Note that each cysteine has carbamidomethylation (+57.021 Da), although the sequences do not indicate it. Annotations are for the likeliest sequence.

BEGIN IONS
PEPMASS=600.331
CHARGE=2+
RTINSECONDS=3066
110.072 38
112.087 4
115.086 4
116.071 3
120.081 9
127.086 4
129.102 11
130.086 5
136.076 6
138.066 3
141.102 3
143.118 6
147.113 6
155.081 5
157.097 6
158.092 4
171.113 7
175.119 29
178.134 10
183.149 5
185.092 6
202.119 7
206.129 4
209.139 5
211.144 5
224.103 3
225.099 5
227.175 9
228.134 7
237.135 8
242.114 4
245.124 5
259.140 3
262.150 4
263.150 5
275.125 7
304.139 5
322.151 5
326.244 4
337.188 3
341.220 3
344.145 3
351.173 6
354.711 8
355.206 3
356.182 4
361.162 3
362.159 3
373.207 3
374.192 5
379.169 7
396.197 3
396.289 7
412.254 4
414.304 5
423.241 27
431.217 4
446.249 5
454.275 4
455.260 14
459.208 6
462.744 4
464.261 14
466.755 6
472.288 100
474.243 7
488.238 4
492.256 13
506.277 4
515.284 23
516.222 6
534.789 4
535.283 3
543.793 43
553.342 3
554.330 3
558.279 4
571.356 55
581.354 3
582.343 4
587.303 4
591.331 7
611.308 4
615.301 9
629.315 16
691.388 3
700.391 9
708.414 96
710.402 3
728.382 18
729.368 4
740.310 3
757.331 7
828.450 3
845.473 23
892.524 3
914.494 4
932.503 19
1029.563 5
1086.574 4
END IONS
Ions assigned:
ion	m/z
H immonium	110.072
R-NH3 immonium	112.087
internal GP-CO	127.086
a2+	143.118
internal GP	155.081
internal PS-CO	157.097
y1-NH3+	158.092
b2+	171.113
y1+	175.119
internal PL-CO	183.149
internal PS	185.092
internal HV-CO	209.139
internal PL	211.144
internal GPS-H2O	224.103
internal SH	225.099
internal HV	237.135
internal GPS	242.114
y2-NH3+	245.124
y2+	262.150
internal HH	275.125
internal PSH-H2O	304.139
internal PSH	322.151
b4-H2O+	337.188
internal SHH-H2O	344.145
y6++	354.711
internal SHH	362.159
internal HHV	374.192
internal GPSH	379.169
y7++	423.241
y4-H2O+	454.275
y4-NH3+	455.260
internal PSHH	459.208
a5+	464.261
y8++	466.755
y4+	472.288
b5-H2O+	474.243
b5+	492.256
y9-H2O++	506.277
y9++	515.284
y10-H2O++	534.789
y10-NH3++	535.283
y10++	543.793
y5-H2O+	553.342
y5-NH3+	554.330
internal PSHHV	558.279
y5+	571.356
p-H2O++	591.331
b6-H2O+	611.308
b6+	629.315
y6-NH3+	691.388
a7+	700.391
y6+	708.414
b7+	728.382
y7-NH3+	828.450
y7+	845.473
y8-H2O+	914.494
y8+	932.503
y9+	1029.563
y10+	1086.574
Candidate sequences: {"LGPSHHVPLSR": "strong"}
Modifications: none; Bond coverage: 9 of 10; Source protein: Protein MEMO1 (MEMO1, Q9Y316); Protein positions: 77-87; Measured neutral mass: 1198.647 Da; Residues whose order the peaks leave open: P8-L9

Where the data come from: The analysed material came from Homo sapiens. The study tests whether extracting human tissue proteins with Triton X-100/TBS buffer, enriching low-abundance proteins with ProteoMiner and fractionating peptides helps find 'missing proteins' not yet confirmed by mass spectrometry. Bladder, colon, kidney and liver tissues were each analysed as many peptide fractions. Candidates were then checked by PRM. Recorded for this sample: material: liver tissue; method: LC-MS/MS, Q Exactive HF. MS2 fragmentation method: HCD.